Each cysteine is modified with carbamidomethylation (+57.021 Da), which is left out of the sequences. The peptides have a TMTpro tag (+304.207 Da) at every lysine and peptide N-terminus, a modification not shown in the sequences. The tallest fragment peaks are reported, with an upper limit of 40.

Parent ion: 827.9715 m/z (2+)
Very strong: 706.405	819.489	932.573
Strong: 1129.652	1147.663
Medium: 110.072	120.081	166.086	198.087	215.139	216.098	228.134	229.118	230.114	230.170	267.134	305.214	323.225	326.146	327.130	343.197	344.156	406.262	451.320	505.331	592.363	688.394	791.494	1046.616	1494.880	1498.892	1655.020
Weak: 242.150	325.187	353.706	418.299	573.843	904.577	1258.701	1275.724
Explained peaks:
166.086: y1
267.134: y2
406.262: b1
505.331: b2
592.363: b3
706.405: b4
819.489: b5
932.573: b6
1046.616: b7
1147.663: b8
1275.724: b9
688.394: b4-H2O
1129.652: b8-H2O
1258.701: b9-NH3
791.494: a5
904.577: a6
198.087: internal-NT-H2O
215.139: internal-LT
216.098: internal-NT
228.134: internal-NL
230.114: internal-TQ
242.150: internal-QL
325.187: internal-TQL-H2O
326.146: internal-NTQ-H2O
343.197: internal-TQL
344.156: internal-NTQ
120.081: F immonium
305.214: tag ion
Match: TVSNLLNTQLTF (0.99)
PTMs: only the fixed ones | Elemental formula: C68[13C]7H124N16[15N]2O23 | Intensity explained: 84% | Source protein: Phosphodiesterase (PDE3A, A0A9F5IV32) | Residues: 55-66 | Neutral mass: 1653.928 Da | Order not shown by the fragments: none

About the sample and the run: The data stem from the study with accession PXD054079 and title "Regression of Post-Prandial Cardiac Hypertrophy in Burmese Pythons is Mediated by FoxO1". The sample comes from Python bivittatus. Sample conditions: material: heart ventricle tissue; mixed: pooled feeding timepoints (TMT multiplex). Protease: trypsin. Acquisition was done on Q Exactive HF-X. Fragment m/z values are singly charged equivalents where a charge could be assigned, and as recorded otherwise.